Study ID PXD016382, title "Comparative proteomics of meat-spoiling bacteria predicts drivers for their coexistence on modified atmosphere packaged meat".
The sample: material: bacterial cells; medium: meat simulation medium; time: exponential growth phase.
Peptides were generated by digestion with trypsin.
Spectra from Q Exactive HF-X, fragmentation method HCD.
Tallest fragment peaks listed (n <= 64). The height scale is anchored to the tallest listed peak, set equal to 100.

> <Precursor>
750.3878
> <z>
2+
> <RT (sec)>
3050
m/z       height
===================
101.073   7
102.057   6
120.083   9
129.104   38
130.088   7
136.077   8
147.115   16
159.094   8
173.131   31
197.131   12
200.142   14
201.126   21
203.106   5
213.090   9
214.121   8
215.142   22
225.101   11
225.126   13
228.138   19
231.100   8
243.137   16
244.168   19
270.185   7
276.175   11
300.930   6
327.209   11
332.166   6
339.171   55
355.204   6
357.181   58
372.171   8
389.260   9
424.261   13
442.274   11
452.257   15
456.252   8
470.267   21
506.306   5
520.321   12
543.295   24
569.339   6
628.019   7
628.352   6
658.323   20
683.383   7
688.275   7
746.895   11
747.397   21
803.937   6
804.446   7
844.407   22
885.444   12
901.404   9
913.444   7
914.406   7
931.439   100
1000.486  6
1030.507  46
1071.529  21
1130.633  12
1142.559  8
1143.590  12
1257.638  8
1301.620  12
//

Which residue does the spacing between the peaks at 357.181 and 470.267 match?
Difference 113.086, in line with leucine or isoleucine (L/I) (residue mass 113.084).

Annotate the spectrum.
147.115 is y1 +K, 244.168 is y2 +P, 543.295 is y5 +GNQ, 658.323 is y6 +N(deam), 844.407 is y7 +W, 931.439 is y8 +S, 1030.507 is y9 +V, 1143.590 is y10 +L, 1257.638 is y11 +N, 243.137 is b2 +EL, 357.181 is b3 +N, 470.267 is b4 +L, 569.339 is b5 +V, 129.104 is y1-H2O, 130.088 is y1-NH3, 355.204 is y3-NH3, 914.406 is y8-NH3, 225.126 is b2-H2O, 339.171 is b3-H2O, 452.257 is b4-H2O, 102.057 is a1, 215.142 is a2, 442.274 is a4, 200.142 is internal LN-CO, 228.138 is internal LN, 327.209 is internal NLV, 101.073 is immonium Q, 159.094 is immonium W

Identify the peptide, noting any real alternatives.
ELNLVSWN(deam)GNQPK (high)